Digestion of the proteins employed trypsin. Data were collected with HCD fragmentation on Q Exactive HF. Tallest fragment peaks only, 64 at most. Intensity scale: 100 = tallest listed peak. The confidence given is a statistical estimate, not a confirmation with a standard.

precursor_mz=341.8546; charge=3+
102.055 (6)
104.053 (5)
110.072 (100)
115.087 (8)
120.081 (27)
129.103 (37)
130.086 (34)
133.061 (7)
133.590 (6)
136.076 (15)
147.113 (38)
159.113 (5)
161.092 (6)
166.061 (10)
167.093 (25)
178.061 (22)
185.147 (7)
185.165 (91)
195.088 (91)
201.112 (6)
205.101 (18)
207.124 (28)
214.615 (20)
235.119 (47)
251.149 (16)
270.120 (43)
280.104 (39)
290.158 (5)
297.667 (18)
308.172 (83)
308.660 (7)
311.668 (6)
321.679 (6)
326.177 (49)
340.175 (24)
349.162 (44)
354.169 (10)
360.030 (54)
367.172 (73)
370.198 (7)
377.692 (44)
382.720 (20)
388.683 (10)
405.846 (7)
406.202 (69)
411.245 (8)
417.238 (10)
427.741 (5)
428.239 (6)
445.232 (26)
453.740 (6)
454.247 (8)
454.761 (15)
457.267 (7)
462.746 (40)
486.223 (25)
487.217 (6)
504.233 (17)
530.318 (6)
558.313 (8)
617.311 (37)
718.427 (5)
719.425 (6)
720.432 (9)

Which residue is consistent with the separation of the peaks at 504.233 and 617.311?
Measured gap 113.078 versus residue mass 113.084: a match to leucine or isoleucine (L/I).

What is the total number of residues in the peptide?
Residue count: 10.

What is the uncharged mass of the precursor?
From (m/z − 1.00728) × 3 we get 1022.542 Da.

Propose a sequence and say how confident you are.
VIGHLHPHGG
Estimated probability: 0.99

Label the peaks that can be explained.
110.07 imm. H, 133.06 y2, 185.17 a2, 270.12 y3, 308.17 int. IGH, 349.16 y4-H2O, 367.17 y4, 377.69 y7++, 406.20 y8++, 445.23 int. GHLH, 462.75 y9++, 504.23 y5, 617.31 y6

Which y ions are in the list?
y2, y3, y4, y5, y6, y7, y8 and y9.

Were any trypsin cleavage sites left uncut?
Missed sites: 0.

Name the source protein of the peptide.
Isocitrate dehydrogenase [NAD] subunit, mitochondrial (Idh3b, Q91VA7), residues 375 to 384.